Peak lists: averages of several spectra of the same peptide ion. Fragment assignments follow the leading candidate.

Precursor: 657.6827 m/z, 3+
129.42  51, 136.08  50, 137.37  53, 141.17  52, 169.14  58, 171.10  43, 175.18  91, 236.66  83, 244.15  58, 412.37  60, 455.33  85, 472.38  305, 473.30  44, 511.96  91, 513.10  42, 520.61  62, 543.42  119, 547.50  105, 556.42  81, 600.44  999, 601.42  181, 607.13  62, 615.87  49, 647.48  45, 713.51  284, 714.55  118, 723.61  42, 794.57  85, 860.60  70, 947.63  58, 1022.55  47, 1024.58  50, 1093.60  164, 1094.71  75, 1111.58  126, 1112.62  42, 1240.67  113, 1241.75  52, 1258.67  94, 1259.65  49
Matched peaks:
175.18 y1+
472.38 y4+
236.66 y4++
543.42 y5+
600.44 y6+
713.51 y7+
860.60 y8+
947.63 y9+
169.14 b2+
647.48 b6+
794.57 b7+
1024.58 b9+
1111.58 b10+
556.42 b10++
1258.67 b11+
455.33 y4-NH3+
1093.60 b10-H2O+
547.50 b10-H2O++
1240.67 b11-H2O+
141.17 a2+
473.30 y4+ 13C
601.42 y6+ 13C
714.55 y7+ 13C
1094.71 b10-H2O+ 13C
1112.62 b10+ 13C
1241.75 b11-H2O+ 13C
1259.65 b11+ 13C
Candidate sequences:
- APIIDHFTESFLGAPTVR	0.99
PTMs: none
Elemental formula: C91H139N23O26
Theoretical neutral mass: 1970.0262 Da

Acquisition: Material from Zea mays was analysed. Fragmentation was done with HCD. MS2 resolution: low (0.5 m/z tolerance).